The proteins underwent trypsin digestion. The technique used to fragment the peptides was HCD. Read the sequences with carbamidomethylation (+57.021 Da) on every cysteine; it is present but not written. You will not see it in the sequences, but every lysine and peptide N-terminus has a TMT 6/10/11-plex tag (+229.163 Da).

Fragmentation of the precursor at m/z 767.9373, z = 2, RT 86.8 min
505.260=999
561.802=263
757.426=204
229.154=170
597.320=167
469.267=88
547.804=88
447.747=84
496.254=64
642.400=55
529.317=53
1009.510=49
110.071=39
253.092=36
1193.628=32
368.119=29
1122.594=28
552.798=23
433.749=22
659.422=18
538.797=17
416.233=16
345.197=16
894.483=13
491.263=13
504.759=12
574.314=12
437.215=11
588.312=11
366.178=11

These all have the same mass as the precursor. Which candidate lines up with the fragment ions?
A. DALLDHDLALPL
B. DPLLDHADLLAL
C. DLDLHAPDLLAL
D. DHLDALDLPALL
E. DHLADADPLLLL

A, i.e. DALLDHDLALPL. Counting the matched b and y ions gives 14 for A, 1 for B, 3 for C, 7 for D and 1 for E.

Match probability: 0.99
What each peak is: 110.071 is immonium H; 229.154 is y2; 253.092 is int. DH; 345.197 is b1; 366.178 is int. LDH; 368.119 is int. DHD; 416.233 is b2; 437.215 is int. HDLA; 447.747 is b6(2+); 496.254 is b7-H2O(2+); 505.260 is b7(2+); 529.317 is b3; 552.798 is b8-H2O(2+); 561.802 is b8(2+); 588.312 is b9-H2O(2+); 597.320 is b9(2+); 642.400 is b4; 757.426 is b5; 894.483 is b6; 1009.510 is b7; 1122.594 is b8; 1193.628 is b9